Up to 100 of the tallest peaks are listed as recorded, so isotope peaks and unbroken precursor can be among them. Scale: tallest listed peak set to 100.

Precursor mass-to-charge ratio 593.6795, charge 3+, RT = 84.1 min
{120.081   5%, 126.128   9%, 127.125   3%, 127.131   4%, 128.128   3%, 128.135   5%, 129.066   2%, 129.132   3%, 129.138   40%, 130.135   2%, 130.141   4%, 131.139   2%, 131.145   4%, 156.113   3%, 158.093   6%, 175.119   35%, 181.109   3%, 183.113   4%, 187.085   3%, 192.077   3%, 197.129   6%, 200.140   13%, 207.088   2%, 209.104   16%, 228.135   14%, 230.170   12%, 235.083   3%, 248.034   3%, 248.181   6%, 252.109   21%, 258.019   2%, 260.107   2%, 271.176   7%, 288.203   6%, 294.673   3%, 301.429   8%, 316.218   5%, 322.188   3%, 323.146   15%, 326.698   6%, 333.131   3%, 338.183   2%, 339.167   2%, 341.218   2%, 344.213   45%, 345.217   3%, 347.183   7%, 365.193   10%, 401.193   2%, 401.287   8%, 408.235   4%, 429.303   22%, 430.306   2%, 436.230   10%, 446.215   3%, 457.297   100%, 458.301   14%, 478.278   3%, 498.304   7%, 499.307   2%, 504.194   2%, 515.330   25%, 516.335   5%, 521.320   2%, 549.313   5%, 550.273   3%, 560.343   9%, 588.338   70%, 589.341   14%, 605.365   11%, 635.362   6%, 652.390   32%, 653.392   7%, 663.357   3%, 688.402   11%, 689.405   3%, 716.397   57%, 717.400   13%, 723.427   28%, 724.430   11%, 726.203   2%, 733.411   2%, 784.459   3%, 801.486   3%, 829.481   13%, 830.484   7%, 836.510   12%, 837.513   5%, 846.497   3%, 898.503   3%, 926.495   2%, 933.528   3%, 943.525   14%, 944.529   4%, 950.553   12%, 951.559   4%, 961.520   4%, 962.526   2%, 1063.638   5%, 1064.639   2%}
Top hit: [TMT6plex]-NLMQLNLAHNILR (high, 99%)
Formula: C75[13C]4H136N23[15N]O20S; Theoretical neutral mass: 1778.0188 Da; Explained intensity: 87%; Cleavages seen: 12 of 12; Protein: Prolargin (Prelp, Q9JK53); Position in protein: 218-230; Protein's organism: Mus musculus; Measured neutral mass: 1778.017 Da; Residues the ladder does not order: none
Peak labels:
- 126.128: reporter ion
- 127.125: reporter ion
- 127.131: reporter ion
- 128.128: reporter ion
- 128.135: reporter ion
- 129.132: reporter ion
- 129.138: reporter ion
- 130.135: reporter ion
- 130.141: reporter ion
- 131.139: reporter ion
- 131.145: reporter ion
- 158.093: y1-NH3
- 175.119: y1
- 181.109: int. AH-CO
- 200.140: int. LN-CO
- 209.104: int. AH
- 228.135: int. LN
- 230.170: whole tag
- 252.109: int. HN
- 260.107: int. MQ
- 271.176: y2-NH3
- 288.203: y2
- 316.218: a1
- 322.188: int. LAH
- 323.146: int. AHN
- 326.698: y5²⁺
- 341.218: int. LNL
- 344.213: b1
- 345.217: b1 M+1
- 365.193: int. HNI
- 401.287: y3
- 429.303: a2
- 430.306: a2 M+1
- 436.230: int. NLAH
- 457.297: b2
- 458.301: b2 M+1
- 478.278: int. HNIL
- 498.304: y4-NH3
- 499.307: y4-NH3 M+1
- 515.330: y4
- 516.335: y4 M+1
- 560.343: a3
- 588.338: b3
- 589.341: b3 M+1
- 635.362: y5-NH3
- 652.390: y5
- 653.392: y5 M+1
- 688.402: a4
- 689.405: a4 M+1
- 716.397: b4
- 717.400: b4 M+1
- 723.427: y6
- 724.430: y6 M+1
- 801.486: a5
- 829.481: b5
- 830.484: b5 M+1
- 836.510: y7
- 837.513: y7 M+1
- 926.495: b6-NH3
- 933.528: y8-NH3
- 943.525: b6
- 944.529: b6 M+1
- 950.553: y8
- 951.559: y8 M+1
- 1063.638: y9
- 1064.639: y9 M+1

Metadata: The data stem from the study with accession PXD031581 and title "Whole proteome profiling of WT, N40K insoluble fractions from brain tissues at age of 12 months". The analysed material came from Mus musculus. Recorded for this sample: run type: fraction series; material: hippocampus; time: 12 months of age; extract: RIPA-insoluble fraction (8 M urea, 2% SDS); tmt mix: wild type and N40K transgenic; fraction: 35. Cleavage enzyme: trypsin. Acquisition: HCD on Q Exactive HF.